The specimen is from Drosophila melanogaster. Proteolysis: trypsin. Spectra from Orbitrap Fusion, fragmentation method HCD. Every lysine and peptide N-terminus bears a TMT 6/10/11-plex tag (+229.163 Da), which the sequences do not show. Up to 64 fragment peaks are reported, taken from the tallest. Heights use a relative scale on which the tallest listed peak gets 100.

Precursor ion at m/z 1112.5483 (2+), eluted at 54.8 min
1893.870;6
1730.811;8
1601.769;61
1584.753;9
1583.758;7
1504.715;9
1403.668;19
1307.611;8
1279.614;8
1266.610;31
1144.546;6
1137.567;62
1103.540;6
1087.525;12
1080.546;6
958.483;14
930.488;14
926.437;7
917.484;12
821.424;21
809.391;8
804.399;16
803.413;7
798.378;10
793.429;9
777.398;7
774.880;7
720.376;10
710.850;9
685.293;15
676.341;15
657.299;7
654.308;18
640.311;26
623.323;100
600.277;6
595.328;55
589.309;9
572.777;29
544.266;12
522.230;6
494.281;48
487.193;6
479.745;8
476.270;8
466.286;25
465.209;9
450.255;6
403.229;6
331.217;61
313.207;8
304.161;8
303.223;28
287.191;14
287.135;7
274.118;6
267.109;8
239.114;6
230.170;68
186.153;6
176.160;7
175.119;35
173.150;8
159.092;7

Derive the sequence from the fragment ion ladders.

Converting the precursor at m/z 1112.5483 (2+) to neutral mass gives 2223.082 Da.

y series, read from the C-terminus, beginning at water plus a proton (19.018):
y1 175.119: +156.101 = R
y2 304.161: +129.042 = E
y3 403.229: +99.068 = V
y4 589.309: +186.080 = W
y5 676.341: +87.032 = S
y6 804.399: +128.058 = Q
y7 917.484: +113.085 = L/I
y8 1080.546: +163.062 = Y
y9 1137.567: +57.021 = G
y10 1266.610: +129.043 = E
y11 1403.668: +137.058 = H
y12 1504.715: +101.047 = T
y13 1601.769: +97.054 = P
y14 1730.811: +129.042 = E
y15 1893.870: +163.059 = Y
MH+ minus the last y ion: 330.22 = T with the terminal +229.16

b series (read from the N-terminus; start 1.007, a proton):
b1 331.217: +330.210 = T with the terminal +229.16
b2 494.281: +163.064 = Y
b3 623.323: +129.042 = E
b4 720.376: +97.053 = P
b5 821.424: +101.048 = T
b6 958.483: +137.059 = H
b7 1087.525: +129.042 = E
b8 1144.546: +57.021 = G
b9 1307.611: +163.065 = Y

Calculated mass 2223.080 Da; matched peptide TYEPTHEGYIQSWVER. The masses do not tell L from I, so that choice is not read from the ladders.

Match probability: 99%
Fragment assignments:
imm W: 159.092
y1: 175.119
tag ion: 230.170
TH internal: 239.114
HE internal: 267.109
SW internal: 274.118
y2-17: 287.135
a1: 303.223
y2: 304.161
b1: 331.217
y3: 403.229
EPTH internal: 465.209
a2: 466.286
b2-18: 476.270
HEGY internal: 487.193
b2: 494.281
PTHEG internal: 522.230
b8(2+): 572.777
y4: 589.309
a3: 595.328
b3: 623.323
b9(2+): 654.308
y5: 676.341
PTHEGY internal: 685.293
b10(2+): 710.850
b4: 720.376
b11(2+): 774.880
a5: 793.429
b5-18: 803.413
y6: 804.399
b12-18(2+): 809.391
b5: 821.424
y7: 917.484
a6: 930.488
b6: 958.483
y8: 1080.546
b7: 1087.525
parent-18(2+): 1103.540
y9: 1137.567
b8: 1144.546
y10: 1266.610
a9: 1279.614
b9: 1307.611
y11: 1403.668
y12: 1504.715
y13-18: 1583.758
y13-17: 1584.753
y13: 1601.769
y14: 1730.811
y15: 1893.870